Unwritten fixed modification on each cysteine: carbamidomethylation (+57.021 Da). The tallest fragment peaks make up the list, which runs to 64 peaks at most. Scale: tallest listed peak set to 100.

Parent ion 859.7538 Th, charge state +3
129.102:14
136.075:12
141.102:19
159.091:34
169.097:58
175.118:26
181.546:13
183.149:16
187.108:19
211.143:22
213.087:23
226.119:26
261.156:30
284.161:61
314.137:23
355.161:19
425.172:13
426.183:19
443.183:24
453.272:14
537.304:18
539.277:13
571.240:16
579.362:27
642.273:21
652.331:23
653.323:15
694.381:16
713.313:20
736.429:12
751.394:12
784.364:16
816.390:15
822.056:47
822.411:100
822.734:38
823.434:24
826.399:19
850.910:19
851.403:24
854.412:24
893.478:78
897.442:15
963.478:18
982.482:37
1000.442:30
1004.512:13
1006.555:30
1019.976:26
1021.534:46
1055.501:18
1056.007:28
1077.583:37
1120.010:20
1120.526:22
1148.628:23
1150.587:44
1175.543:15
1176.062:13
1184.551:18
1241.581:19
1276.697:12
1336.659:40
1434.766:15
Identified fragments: 175.118 = y1; 579.362 = y4; 694.381 = y5; 893.478 = y7; 1021.534 = y8; 1150.587 = y9; 1336.659 = y10; 897.442 = y14^2; 1019.976 = y17^2; 1055.501 = y18^2; 1120.010 = y19^2; 822.056 = y21^3; 211.143 = b2; 539.277 = b5; 653.323 = b7; 784.364 = b8; 1000.442 = b10; 1241.581 = b12; 1004.512 = y8-17; 982.482 = y16-18^2; 1175.543 = y20-17^2; 183.149 = a2; 355.161 = internal PQE; 136.075 = Imm-Y; 159.091 = Imm-W; 1056.007 = y18^2 M+1
Top candidate: LPQEAGGMSELQWEQAQDYLKR
Probability correct: 99%
Other possibilities: none found
Mods: none | Precursor error: +2.6 ppm | Share of listed intensity explained: 43% | Cleavages seen: 15 of 21 | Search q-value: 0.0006 | From protein: Matrilysin (MMP7, P09237) | Protein positions: 20-41 | Observed mass: 2576.240 Da | Order taken from the database: S9-E10, L11-Q12, A16-Q17, Y19-K21

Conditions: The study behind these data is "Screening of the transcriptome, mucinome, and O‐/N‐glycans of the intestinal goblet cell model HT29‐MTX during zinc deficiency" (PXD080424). Species sampled: Homo sapiens. Digestion protease: trypsin. Acquired on Orbitrap Eclipse with HCD.